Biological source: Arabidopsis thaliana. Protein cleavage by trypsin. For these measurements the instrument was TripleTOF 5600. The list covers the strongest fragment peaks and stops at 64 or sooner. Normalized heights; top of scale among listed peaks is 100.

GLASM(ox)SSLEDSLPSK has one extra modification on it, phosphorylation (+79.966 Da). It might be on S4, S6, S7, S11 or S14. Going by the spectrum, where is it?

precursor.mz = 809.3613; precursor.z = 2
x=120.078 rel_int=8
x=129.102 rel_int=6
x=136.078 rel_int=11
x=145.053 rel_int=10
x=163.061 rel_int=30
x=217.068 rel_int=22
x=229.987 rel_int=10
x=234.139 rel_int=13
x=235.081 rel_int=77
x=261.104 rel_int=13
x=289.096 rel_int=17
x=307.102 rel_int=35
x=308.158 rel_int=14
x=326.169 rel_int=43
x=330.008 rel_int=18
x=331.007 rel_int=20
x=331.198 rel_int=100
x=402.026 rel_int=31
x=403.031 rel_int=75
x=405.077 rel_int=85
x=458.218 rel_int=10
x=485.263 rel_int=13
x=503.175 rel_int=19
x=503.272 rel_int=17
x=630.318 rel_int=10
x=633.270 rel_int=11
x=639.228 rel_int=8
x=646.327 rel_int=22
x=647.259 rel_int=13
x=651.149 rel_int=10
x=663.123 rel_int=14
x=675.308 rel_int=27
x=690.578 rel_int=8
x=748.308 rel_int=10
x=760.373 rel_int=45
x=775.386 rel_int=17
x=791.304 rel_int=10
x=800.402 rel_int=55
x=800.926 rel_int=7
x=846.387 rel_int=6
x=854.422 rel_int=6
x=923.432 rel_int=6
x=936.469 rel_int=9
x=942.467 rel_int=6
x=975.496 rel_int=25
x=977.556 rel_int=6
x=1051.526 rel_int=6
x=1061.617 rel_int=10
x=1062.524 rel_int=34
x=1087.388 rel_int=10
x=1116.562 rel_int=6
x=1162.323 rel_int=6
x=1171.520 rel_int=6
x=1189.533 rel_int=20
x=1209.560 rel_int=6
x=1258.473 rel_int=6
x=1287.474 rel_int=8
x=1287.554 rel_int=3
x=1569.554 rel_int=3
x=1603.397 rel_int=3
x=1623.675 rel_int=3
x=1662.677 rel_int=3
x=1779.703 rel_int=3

So it is S4: GLAS(ph)M(ox)SSLEDSLPSK. There is a fit between y10 at 1062.524 and y11 at 1209.560 and S4, and none between y10 at 1062.524 and y11 at 1209.560 and S6. y9 at 975.496, y10 at 1062.524 and y11 at 1209.560 can be explained by S4 but not by S7. The ions y7 at 775.386, y9 at 975.496 and y10 at 1062.524 fit S4 and not S11.

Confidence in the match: 99%
Peaks accounted for:
129.102,y1-H2O
331.198,y3
675.308,y13-H3PO4++
760.373,precursor-H3PO4++
775.386,y7
975.496,y9
1062.524,y10
1087.388,b10
1189.533,b12-H3PO4
1209.560,y11